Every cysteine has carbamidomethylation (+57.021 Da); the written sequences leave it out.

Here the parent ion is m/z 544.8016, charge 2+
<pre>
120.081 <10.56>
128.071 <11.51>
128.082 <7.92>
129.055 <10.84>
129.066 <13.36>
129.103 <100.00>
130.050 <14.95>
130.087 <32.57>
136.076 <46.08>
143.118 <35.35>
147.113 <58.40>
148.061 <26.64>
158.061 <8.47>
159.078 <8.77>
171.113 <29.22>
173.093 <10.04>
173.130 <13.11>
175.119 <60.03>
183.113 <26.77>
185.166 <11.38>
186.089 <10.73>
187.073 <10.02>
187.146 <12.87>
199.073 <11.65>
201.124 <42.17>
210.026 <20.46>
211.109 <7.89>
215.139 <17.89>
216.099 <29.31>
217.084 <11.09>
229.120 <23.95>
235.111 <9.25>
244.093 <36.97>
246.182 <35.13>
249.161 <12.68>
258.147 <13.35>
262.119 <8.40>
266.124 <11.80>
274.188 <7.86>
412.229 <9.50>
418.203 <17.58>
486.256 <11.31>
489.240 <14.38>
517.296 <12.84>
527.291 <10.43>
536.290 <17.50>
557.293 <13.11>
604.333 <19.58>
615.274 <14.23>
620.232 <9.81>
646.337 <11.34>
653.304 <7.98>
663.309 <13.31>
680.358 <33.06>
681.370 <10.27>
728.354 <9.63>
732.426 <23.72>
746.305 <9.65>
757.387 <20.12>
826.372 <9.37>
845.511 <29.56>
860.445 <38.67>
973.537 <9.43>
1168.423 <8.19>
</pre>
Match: NELKDGATIK (very high)
Chemical formula: C46H81N13O17 | Monoisotopic mass: 1087.5873 Da | Backbone bonds with an ion: 5 of 9 | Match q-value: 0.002 | Taxon: Saccharomyces cerevisiae | Precursor neutral mass: 1087.589 Da | Order not shown by the fragments: N1-E2, D5-A7, T8-I9
Fragment assignments:
129.103  y1-H2O
130.087  y1-NH3
147.113  y1
216.099  a2
244.093  b2
486.256  int. ELKD
536.290  precursor-NH3++
604.333  y6
728.354  b7
732.426  y7
845.511  y8

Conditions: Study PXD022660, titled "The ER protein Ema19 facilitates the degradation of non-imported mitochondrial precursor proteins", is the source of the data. The study's record names Chlamydomonas reinhardtii and Saccharomyces cerevisiae. Sample conditions: material: cell lysate; medium: full medium with 2% glucose; extract: GFP-Trap co-immunoprecipitation, on-bead tryptic digest. Protein cleavage by trypsin. The spectra were recorded on Q Exactive HF. The peak lists were processed by MaxQuant, which moves fragments of known charge to their 1+ m/z.